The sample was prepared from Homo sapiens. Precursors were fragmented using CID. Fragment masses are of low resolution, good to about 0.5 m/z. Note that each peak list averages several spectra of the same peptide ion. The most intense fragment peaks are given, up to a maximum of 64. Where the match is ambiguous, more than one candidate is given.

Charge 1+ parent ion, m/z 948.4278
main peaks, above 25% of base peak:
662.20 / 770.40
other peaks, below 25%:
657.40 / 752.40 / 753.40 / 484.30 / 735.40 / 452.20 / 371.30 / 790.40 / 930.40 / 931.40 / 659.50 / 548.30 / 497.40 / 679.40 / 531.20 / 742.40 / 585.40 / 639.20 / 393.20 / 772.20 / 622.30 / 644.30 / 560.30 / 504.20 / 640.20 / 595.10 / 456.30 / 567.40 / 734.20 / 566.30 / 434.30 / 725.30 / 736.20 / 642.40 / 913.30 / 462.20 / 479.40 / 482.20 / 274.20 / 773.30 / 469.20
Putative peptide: TGQPLC[Carbamidomethyl]IC[Carbamidomethyl] (secure)
PTMs: carbamidomethylation on C6 and carbamidomethylation on C8
Elemental formula: C38H65N11O13S2
Monoisotopic mass: 947.4205 Da
Share of listed intensity explained: 67%
Protein match: Histidine--tRNA ligase, cytoplasmic (HARS1, P12081)
Protein positions: 502-509
Order taken from the database: T1-G2, P4-L5
Labelled peaks: y(5) at 662.20 | b(7) at 770.40 | b(6) at 657.40 | b(7)-H2O at 752.40 | y(3) at 452.20 | y(6) at 790.40